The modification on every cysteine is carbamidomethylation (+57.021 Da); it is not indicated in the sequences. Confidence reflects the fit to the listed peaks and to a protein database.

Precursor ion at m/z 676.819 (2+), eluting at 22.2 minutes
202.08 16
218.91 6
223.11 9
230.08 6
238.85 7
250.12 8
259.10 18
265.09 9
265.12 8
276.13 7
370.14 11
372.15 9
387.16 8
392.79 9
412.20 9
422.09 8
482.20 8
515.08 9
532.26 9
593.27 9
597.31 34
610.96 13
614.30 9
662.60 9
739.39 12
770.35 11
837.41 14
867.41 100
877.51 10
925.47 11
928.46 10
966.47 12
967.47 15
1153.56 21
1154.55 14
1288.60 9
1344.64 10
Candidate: SNGQVPSYMVDR [fairly high]
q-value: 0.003 | Protein match: Arylphorin (LOC113516268, Q24995) | Residues: 594-605 | Species: Galleria mellonella | Measured neutral mass: 1351.623 Da
Identified fragments: 202.08: b2; 259.10: b3; 370.14: b4-NH3; 387.16: b4; 770.35: y6; 867.41: y7; 966.47: y8; 967.47: y8 isotope

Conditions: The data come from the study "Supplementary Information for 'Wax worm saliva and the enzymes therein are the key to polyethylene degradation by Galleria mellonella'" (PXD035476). This one is from Galleria mellonella. Experimental condition: material: saliva; time: larva; medium: beeswax. Proteins were proteolysed with trypsin. Acquisition instrument: Q Exactive HF.